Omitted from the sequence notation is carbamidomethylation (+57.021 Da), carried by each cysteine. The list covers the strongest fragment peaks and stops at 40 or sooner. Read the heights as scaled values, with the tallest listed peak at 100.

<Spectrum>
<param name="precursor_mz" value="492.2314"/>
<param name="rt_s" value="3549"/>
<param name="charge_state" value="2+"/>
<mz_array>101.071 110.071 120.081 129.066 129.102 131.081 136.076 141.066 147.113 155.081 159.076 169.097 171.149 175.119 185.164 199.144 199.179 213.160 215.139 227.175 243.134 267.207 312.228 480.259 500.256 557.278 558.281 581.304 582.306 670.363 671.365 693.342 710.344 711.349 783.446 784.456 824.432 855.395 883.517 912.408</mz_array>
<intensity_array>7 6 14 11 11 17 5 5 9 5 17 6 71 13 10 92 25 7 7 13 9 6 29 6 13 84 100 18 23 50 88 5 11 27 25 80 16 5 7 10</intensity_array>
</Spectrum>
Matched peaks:
ion	m/z
y1	147.113
y7	855.395
y8	912.408
b2	129.066
y1-H2O	129.102
a2	101.071
imm. Y	136.076
Peptide call: AGADDYMLK (90%)
Chemical formula: C42H66N10O15S
Calculated monoisotopic mass: 982.4430 Da
Intensity explained: 6%
Backbone bonds with an ion: 3 of 8
Neutral mass: 982.448 Da
Probable co-eluting peptide: VVILGGGPNR (2+), giving y1 175.119, b2 199.144, b3 312.228, y5 500.256, y6 557.278, y7 670.363, y8 783.446

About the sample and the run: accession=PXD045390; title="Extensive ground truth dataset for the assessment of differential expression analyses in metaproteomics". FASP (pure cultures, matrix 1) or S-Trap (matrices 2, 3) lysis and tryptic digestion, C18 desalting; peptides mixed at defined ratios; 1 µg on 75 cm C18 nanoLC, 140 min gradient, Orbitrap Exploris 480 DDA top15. Proteins were cut into peptides with trypsin. Mass spectrometer: Orbitrap Exploris 480. Fragmentation method: HCD.